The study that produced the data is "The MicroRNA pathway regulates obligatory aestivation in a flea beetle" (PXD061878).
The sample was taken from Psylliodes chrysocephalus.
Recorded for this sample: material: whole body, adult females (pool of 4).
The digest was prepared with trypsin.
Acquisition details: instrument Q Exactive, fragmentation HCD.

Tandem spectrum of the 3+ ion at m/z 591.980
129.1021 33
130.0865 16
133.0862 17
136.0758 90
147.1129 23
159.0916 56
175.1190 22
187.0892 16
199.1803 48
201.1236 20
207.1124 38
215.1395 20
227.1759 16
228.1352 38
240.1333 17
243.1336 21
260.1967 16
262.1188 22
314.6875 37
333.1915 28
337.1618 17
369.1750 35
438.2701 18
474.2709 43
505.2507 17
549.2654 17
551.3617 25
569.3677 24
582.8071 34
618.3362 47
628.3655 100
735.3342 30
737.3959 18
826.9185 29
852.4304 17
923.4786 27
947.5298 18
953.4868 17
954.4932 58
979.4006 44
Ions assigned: 129.1021 -> y1-H2O; 130.0865 -> y1-NH3; 147.1129 -> y1; 159.0916 -> immonium W; 199.1803 -> a2; 227.1759 -> b2; 333.1915 -> y2; 549.2654 -> y4; 551.3617 -> b6-H2O; 569.3677 -> b6; 735.3342 -> y6; 979.4006 -> y8
Call: ILGTIALIDEGETDWK [90%]
Calculated monoisotopic mass: 1772.9196 Da | Matched intensity: 29%